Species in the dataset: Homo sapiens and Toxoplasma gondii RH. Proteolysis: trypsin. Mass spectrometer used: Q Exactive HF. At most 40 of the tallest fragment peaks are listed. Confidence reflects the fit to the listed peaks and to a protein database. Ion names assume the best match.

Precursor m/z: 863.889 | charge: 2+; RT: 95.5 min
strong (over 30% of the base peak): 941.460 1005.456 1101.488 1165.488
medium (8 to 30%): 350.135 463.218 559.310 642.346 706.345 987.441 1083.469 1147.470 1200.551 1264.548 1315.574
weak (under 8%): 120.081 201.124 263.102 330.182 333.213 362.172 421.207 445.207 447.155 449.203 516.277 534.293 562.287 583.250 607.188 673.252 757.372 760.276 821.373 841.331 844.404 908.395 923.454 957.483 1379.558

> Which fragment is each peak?
333.213 (y3 +SVK), 559.310 (y5 +PE), 706.345 (y6 +M[Oxidation]), 821.373 (y7 +D), 908.395 (y8 +S), 1005.456 (y9 +P), 1165.488 (y10 +C[Carbamidomethyl]), 583.250 (y10^2), 1264.548 (y11 +V), 201.124 (b2 +LS), 463.218 (b4 +FD), 562.287 (b5 +V), 642.346 (y6-CH4SO), 757.372 (y7-CH4SO), 844.404 (y8-CH4SO), 941.460 (y9-CH4SO), 987.441 (y9-H2O), 1101.488 (y10-CH4SO), 1147.470 (y10-H2O), 1200.551 (y11-CH4SO), 330.182 (b3-H2O), 445.207 (b4-H2O), 534.293 (a5), 263.102 (int. FD), 350.135 (int. SFD), 362.172 (int. FDV), 447.155 (int. PSDM[Oxidation]), 449.203 (int. SFDV), 673.252 (int. PSDM[Oxidation]PE), 120.081 (Imm-F)

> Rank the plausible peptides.
- LSFDVC[Carbamidomethyl]PSDM[Oxidation]PESVK: 0.99